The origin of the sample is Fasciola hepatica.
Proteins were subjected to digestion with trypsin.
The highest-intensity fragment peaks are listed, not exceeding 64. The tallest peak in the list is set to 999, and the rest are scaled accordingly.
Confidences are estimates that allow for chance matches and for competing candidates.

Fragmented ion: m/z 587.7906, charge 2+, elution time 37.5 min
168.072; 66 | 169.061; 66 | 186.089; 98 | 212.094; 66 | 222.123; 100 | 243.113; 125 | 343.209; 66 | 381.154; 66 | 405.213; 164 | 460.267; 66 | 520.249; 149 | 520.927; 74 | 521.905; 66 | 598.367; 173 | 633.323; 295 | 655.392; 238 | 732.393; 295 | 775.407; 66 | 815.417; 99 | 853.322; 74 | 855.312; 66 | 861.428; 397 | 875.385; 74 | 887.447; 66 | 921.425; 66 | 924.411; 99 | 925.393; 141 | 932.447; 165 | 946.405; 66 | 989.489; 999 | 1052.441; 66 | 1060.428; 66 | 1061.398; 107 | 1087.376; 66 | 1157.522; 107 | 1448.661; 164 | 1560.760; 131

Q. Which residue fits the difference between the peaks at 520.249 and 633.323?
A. Taking the difference yields 113.074, in agreement with leucine or isoleucine (L/I), residue mass 113.084.

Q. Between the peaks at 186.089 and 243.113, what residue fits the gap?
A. Gap: 57.024 | Match: glycine (G) | Residue mass: 57.021

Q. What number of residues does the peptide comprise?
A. Residues: 11.

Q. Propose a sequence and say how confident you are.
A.
* GQGAEVLDTER, very high, 99%

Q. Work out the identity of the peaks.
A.
m/z 405.213: y3
m/z 520.249: y4
m/z 633.323: y5
m/z 732.393: y6
m/z 861.428: y7
m/z 989.489: y9
m/z 186.089: b2
m/z 243.113: b3
m/z 169.061: b2-NH3

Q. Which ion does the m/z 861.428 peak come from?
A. Peak m/z 861.428 -> y7: the last 7 residues (EVLDTER), charge 1+.

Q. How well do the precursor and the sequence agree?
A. By calculation the m/z is 587.7886, which means an error of +3.5 ppm.